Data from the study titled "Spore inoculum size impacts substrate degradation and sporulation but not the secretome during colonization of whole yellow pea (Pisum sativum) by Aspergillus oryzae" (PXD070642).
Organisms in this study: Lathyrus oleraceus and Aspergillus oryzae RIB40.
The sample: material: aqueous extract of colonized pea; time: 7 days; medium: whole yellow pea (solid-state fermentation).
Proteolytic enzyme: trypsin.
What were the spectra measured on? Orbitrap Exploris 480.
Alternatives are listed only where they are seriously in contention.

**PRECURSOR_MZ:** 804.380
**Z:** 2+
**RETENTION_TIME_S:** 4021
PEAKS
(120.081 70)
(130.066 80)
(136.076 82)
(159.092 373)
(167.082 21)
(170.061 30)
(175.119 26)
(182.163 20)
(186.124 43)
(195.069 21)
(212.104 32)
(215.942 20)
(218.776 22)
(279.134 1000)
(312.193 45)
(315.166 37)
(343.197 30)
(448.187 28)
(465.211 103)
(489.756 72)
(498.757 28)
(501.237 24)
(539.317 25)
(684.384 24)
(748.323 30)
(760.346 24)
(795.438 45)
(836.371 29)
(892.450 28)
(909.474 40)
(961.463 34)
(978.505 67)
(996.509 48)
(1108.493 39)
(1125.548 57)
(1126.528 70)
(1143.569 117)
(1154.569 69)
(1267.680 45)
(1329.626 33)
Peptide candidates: {"TPLLNQQNSM[Oxidation]WPY": "almost certain"}
Modifications: oxidation on M10
Intensity explained: 70%
Bond coverage: 7 of 12
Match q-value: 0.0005
Species: Aspergillus oryzae
Residues the ladder does not order: T1-L3, L4-N5, P12-Y13
Interpreted peaks: 279.134 (y2+), 465.211 (y3+), 312.193 (b3+), 539.317 (b5+), 795.438 (b7+), 909.474 (b8+), 996.509 (b9+), 1143.569 (b10+), 1329.626 (b11+), 892.450 (b8-NH3+), 978.505 (b9-H2O+), 1125.548 (b10-H2O+), 1126.528 (b10-NH3+), 136.076 (Y immonium), 159.092 (W immonium)